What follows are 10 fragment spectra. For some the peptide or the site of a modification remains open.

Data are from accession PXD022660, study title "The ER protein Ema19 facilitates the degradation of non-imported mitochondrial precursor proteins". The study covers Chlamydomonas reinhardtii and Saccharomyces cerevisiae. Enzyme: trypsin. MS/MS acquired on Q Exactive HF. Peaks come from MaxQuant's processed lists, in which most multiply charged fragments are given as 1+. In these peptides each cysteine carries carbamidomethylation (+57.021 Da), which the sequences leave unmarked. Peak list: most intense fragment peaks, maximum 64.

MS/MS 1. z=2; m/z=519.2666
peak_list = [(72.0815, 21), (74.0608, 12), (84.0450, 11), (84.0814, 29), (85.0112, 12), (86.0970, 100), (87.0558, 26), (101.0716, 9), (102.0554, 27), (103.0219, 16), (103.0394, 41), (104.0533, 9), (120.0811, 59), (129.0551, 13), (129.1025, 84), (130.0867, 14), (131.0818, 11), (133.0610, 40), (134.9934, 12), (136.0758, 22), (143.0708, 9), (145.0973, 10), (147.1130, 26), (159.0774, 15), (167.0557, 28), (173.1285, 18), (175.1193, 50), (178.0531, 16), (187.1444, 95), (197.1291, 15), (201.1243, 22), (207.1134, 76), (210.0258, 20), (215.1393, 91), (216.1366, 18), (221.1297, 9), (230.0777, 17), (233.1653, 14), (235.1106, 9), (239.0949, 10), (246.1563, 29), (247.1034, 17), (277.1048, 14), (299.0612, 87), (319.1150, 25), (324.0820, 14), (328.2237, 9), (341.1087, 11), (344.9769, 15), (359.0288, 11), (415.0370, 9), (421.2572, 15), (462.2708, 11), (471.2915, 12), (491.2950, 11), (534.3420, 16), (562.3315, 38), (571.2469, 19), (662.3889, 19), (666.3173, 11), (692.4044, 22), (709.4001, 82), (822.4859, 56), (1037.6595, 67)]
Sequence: SKVFSIENN
Certainty: almost certain
Close rivals: none
Modified residues: none
Theoretical neutral mass: 1036.5189 Da
Precursor error: -0.3 ppm
Fragment annotation: {"y1 +N": 133.0610, "y2 +N": 247.1034, "b2 +SK": 216.1366, "b4 +VF": 462.2708, "b6 +SI": 662.3889, "y2-17": 230.0777, "imm V": 72.0815, "imm E-18": 84.0450, "imm K-17": 84.0814, "imm L/I": 86.0970, "imm N": 87.0558, "imm E": 102.0554, "imm F": 120.0811}

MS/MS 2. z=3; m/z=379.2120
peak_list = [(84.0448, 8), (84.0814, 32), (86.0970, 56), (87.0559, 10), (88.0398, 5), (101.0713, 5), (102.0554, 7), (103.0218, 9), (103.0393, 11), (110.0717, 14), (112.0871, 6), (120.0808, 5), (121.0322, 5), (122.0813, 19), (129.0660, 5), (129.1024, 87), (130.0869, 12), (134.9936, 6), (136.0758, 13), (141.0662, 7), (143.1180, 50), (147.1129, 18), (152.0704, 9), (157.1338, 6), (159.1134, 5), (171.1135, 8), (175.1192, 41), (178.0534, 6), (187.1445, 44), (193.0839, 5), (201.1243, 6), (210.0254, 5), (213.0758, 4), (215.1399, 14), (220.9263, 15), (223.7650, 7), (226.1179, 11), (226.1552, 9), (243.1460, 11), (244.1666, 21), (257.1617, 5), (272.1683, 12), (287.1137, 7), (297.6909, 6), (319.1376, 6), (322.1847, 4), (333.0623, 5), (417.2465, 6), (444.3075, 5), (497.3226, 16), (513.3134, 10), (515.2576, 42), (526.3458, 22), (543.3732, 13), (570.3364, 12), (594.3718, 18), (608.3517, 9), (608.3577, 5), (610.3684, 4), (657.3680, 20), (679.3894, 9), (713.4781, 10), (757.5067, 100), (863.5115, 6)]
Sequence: NSAALHQAVPK
Certainty: highly likely
Close rivals: none
Modified residues: none
Theoretical neutral mass: 1134.6146 Da
Precursor error: -0.3 ppm
Fragment annotation: {"y1 +K": 147.1129, "y2 +P": 244.1666, "y6": 679.3894, "y8 +AL": 863.5115, "y1-18": 129.1024, "y1-17": 130.0869, "y2-18": 226.1552, "a1": 87.0559, "imm Q-17": 84.0448, "imm K-17": 84.0814, "imm L/I": 86.0970, "imm Q": 101.0713, "imm H": 110.0717}

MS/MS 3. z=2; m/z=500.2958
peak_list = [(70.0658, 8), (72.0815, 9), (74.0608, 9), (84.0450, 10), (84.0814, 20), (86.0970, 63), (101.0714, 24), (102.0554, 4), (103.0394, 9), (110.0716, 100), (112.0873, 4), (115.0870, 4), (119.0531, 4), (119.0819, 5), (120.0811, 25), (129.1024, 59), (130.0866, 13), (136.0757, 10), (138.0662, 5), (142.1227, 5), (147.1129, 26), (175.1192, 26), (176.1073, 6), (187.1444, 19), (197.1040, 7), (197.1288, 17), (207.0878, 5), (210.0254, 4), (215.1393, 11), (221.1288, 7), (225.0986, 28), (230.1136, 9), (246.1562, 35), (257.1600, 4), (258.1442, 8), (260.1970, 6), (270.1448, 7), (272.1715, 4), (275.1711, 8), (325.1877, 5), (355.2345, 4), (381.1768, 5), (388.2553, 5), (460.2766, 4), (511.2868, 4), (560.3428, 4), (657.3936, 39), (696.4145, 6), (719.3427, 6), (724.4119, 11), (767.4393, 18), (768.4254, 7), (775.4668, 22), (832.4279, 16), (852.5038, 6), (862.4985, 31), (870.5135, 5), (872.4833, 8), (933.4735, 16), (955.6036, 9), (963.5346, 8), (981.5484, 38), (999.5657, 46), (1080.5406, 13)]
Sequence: ITQPTAIQK
Certainty: almost certain
Close rivals: none
Modified residues: none
Theoretical neutral mass: 998.5760 Da
Precursor error: +1.0 ppm
Fragment annotation: {"y1 +K": 147.1129, "y2 +Q": 275.1711, "y3 +I": 388.2553, "y5 +TA": 560.3428, "y6 +P": 657.3936, "b2 +IT": 215.1393, "y1-18": 129.1024, "y1-17": 130.0866, "y2-18": 257.1600, "y2-17": 258.1442, "y7-18": 767.4393, "y7-17": 768.4254, "b2-18": 197.1288, "b3-18": 325.1877, "a2": 187.1444, "internal PTA": 270.1448, "internal PTAIQ": 511.2868, "imm P": 70.0658, "imm T": 74.0608, "imm Q-17": 84.0450, "imm K-17": 84.0814, "imm L/I": 86.0970, "imm Q": 101.0714}

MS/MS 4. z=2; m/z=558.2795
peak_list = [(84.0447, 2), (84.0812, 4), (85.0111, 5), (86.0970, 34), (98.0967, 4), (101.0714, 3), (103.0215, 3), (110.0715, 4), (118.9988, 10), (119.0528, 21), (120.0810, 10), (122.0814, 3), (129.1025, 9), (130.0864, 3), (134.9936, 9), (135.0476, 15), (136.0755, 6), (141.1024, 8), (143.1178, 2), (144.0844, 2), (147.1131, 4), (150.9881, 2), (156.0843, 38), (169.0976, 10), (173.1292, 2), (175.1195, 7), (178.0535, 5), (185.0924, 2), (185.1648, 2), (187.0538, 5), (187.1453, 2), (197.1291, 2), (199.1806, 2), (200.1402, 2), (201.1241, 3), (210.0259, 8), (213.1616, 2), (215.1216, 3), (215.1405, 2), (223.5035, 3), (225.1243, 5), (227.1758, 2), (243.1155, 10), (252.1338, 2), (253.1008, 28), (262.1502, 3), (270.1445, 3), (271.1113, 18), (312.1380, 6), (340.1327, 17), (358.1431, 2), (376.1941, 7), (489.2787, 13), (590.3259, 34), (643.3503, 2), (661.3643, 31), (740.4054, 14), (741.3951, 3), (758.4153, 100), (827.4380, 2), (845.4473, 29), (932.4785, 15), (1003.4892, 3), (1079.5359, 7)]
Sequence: [Acetyl]-MPSPSSSPRK
Certainty: about even
Close rivals: [Acetyl]-MPSSPSSPRK [less likely]
Two adjacent residues could be the other way round.
Fragment annotation (best match): {"y1 +K": 147.1131, "y6": 661.3643, "y7 +P": 758.4153, "y8 +S": 845.4473, "b2 +[Acetyl]-MP": 271.1113, "b3 +S": 358.1431, "y1-18": 129.1025, "y1-17": 130.0864, "y6-18": 643.3503, "y7-18": 740.4054, "y7-17": 741.3951, "y8-18": 827.4380, "b2-18": 253.1008, "b3-18": 340.1327, "a2": 243.1155, "internal PS": 185.0924, "imm K-17": 84.0812}

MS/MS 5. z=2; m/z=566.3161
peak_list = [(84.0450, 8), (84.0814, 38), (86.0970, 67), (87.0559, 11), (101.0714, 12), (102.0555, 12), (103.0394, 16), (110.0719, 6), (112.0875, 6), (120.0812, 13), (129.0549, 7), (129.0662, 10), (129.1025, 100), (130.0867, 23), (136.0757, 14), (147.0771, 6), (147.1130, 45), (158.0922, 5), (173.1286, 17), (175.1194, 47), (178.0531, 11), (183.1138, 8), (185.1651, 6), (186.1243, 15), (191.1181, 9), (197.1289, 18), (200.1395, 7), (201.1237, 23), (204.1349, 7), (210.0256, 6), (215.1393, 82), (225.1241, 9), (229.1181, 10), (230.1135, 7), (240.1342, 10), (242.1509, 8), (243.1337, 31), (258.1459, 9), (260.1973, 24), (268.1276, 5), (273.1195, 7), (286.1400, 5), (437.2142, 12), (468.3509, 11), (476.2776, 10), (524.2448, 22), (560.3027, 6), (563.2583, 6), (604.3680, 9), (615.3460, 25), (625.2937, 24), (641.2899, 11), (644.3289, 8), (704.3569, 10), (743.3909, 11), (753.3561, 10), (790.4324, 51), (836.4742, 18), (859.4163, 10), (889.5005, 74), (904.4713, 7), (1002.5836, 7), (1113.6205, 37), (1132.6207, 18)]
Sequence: EIVGEKSELK
Certainty: almost certain
Close rivals: none
Modified residues: none
Theoretical neutral mass: 1130.6183 Da
Precursor error: -0.6 ppm
Fragment annotation: {"y1 +K": 147.1130, "y2 +L": 260.1973, "y5 +KSE": 604.3680, "y7 +GE": 790.4324, "y8 +V": 889.5005, "y9 +I": 1002.5836, "b2 +EI": 243.1337, "b7": 743.3909, "y1-18": 129.1025, "y1-17": 130.0867, "b2-18": 225.1241, "a1": 102.0555, "a2": 215.1393, "internal VGE-18": 268.1276, "internal VGE": 286.1400, "imm E-18": 84.0450, "imm K-17": 84.0814, "imm L/I": 86.0970}

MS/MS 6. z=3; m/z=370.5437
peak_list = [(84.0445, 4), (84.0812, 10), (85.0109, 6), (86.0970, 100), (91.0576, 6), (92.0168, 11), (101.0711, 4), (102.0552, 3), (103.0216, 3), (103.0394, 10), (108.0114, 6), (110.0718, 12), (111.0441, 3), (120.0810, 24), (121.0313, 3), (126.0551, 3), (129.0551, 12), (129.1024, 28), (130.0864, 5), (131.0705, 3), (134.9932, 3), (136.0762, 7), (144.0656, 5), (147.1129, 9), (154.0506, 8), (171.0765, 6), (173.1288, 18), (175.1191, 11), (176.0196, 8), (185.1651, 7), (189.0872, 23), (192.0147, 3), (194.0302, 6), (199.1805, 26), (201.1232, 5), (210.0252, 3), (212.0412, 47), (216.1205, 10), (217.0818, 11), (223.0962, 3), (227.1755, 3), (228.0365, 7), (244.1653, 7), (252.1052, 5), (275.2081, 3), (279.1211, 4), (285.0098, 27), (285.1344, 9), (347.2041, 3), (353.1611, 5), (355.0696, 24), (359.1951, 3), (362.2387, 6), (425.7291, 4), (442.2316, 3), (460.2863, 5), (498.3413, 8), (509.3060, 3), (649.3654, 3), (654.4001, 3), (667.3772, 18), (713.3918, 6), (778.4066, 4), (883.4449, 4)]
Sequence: LISEGTFSKK
Certainty: almost certain
Close rivals: none
Modified residues: none
Theoretical neutral mass: 1108.6128 Da
Precursor error: -3.2 ppm
Fragment annotation: {"y1 +K": 147.1129, "y2 +K": 275.2081, "y3 +S": 362.2387, "y4 +F": 509.3060, "y6 +GT": 667.3772, "y8 +SE": 883.4449, "y8^2": 442.2316, "b2 +LI": 227.1755, "y1-18": 129.1024, "y1-17": 130.0864, "y6-18": 649.3654, "y7-18": 778.4066, "a2": 199.1805, "imm E-18": 84.0445, "imm K-17": 84.0812, "imm L/I": 86.0970, "imm E": 102.0552, "imm F": 120.0810}

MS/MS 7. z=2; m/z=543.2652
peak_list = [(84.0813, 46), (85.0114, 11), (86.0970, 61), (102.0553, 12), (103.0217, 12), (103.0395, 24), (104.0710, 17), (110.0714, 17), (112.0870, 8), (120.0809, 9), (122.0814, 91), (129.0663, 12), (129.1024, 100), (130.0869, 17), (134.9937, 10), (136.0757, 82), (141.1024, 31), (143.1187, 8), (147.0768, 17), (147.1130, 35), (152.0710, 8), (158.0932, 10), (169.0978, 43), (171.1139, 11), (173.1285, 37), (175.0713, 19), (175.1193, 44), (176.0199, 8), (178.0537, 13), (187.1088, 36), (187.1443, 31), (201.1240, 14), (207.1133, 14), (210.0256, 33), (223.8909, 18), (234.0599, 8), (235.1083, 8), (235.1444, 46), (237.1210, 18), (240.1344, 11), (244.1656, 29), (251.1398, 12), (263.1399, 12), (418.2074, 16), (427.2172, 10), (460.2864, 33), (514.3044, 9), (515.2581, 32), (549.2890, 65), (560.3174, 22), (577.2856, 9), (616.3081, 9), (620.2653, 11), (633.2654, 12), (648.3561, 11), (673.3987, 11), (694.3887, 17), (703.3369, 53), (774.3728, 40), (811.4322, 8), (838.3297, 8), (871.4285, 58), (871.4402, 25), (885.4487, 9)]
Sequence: DVPASTPQDR
Certainty: almost certain
Close rivals: none
Modified residues: none
Theoretical neutral mass: 1084.5149 Da
Precursor error: +0.9 ppm
Fragment annotation: {"y1 +R": 175.1193, "y3 +QD": 418.2074, "y4 +P": 515.2581, "y5 +T": 616.3081, "y6 +S": 703.3369, "y7 +A": 774.3728, "y8 +P": 871.4285, "y1-17": 158.0932, "y8-18^2": 427.2172, "a2": 187.1088, "imm R-17": 112.0870}

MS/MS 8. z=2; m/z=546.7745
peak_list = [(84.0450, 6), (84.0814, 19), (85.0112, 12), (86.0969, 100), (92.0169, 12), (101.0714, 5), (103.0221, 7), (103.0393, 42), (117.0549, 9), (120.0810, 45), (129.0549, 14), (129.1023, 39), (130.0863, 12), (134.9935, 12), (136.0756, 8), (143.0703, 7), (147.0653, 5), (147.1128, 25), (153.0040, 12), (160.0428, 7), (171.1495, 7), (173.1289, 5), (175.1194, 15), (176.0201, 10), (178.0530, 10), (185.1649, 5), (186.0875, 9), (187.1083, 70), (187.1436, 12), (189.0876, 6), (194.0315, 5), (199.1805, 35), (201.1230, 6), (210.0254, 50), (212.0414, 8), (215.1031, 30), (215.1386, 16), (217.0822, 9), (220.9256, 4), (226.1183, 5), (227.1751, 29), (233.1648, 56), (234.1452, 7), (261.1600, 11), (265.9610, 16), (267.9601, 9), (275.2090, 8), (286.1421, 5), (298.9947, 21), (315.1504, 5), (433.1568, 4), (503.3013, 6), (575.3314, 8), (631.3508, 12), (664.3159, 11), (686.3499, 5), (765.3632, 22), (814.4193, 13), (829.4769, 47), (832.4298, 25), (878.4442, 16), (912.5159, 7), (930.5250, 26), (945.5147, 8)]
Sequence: DVLTTDDVSK
Certainty: almost certain
Close rivals: none
Modified residues: none
Theoretical neutral mass: 1091.5346 Da
Precursor error: -0.2 ppm
Fragment annotation: {"y1 +K": 147.1128, "y2 +S": 234.1452, "y6": 664.3159, "y7 +T": 765.3632, "y8 +L": 878.4442, "b2 +DV": 215.1031, "y1-18": 129.1023, "y1-17": 130.0863, "a2": 187.1083, "internal TTDD": 433.1568, "imm K-17": 84.0814, "imm L/I": 86.0969}

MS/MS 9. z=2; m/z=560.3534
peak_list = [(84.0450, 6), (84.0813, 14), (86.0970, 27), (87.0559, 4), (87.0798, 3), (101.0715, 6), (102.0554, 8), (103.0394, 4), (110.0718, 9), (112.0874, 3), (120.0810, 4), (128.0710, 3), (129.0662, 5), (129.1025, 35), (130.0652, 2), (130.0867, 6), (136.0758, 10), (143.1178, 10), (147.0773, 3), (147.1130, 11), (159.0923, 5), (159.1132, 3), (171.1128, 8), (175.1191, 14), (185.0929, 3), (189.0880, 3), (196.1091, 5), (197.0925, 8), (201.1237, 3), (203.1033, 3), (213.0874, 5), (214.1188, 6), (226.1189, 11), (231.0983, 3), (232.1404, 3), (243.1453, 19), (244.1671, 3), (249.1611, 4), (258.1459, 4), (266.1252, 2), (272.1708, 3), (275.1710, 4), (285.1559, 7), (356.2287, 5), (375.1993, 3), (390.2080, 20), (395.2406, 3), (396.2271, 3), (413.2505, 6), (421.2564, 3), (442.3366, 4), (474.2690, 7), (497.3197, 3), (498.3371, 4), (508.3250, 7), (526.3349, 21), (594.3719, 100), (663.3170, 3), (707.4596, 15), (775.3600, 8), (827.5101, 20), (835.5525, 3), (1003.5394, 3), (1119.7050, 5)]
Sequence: GINKIPPKPR
Certainty: almost certain
Close rivals: none
Modified residues: none
Theoretical neutral mass: 1118.6924 Da
Precursor error: -0.1 ppm
Fragment annotation: {"y1 +R": 175.1191, "y2 +P": 272.1708, "y4 +PK": 497.3197, "y5 +P": 594.3719, "y6 +I": 707.4596, "y7 +K": 835.5525, "b2 +GI": 171.1128, "b3 +N": 285.1559, "b4 +K": 413.2505, "b5 +I": 526.3349, "b4-18": 395.2406, "b4-17": 396.2271, "b5-18": 508.3250, "a2": 143.1178, "a5": 498.3371, "p": 1119.7050, "internal NK": 243.1453, "internal INK": 356.2287, "imm K-17": 84.0813, "imm L/I": 86.0970, "imm N": 87.0559, "imm R-17": 112.0874}

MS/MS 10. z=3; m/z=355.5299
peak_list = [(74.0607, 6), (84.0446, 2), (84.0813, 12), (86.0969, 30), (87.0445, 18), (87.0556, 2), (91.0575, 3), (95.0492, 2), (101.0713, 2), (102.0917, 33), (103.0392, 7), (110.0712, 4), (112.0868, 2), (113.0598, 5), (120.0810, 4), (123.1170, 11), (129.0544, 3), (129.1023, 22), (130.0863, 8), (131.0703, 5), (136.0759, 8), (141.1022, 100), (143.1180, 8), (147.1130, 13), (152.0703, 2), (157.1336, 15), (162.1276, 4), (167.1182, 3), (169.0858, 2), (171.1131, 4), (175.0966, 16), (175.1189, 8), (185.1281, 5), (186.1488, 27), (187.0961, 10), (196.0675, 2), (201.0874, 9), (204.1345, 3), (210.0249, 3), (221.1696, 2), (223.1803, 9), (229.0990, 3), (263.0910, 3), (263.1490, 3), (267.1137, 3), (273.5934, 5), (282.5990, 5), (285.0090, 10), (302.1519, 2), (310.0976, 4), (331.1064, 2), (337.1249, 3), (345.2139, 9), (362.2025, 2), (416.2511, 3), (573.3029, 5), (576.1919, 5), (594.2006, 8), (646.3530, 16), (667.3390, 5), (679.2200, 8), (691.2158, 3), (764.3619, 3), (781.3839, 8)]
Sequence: VALNGGDKYK
Certainty: highly likely
Close rivals: none
Modified residues: none
Theoretical neutral mass: 1063.5662 Da
Precursor error: +1.6 ppm
Fragment annotation: {"y1 +K": 147.1130, "y1^2": 74.0607, "y6": 667.3390, "y7 +N": 781.3839, "b2 +VA": 171.1131, "y1-18": 129.1023, "y1-17": 130.0863, "y7-17": 764.3619, "a2": 143.1180, "imm K-17": 84.0813, "imm L/I": 86.0969, "imm N": 87.0556, "imm Y": 136.0759}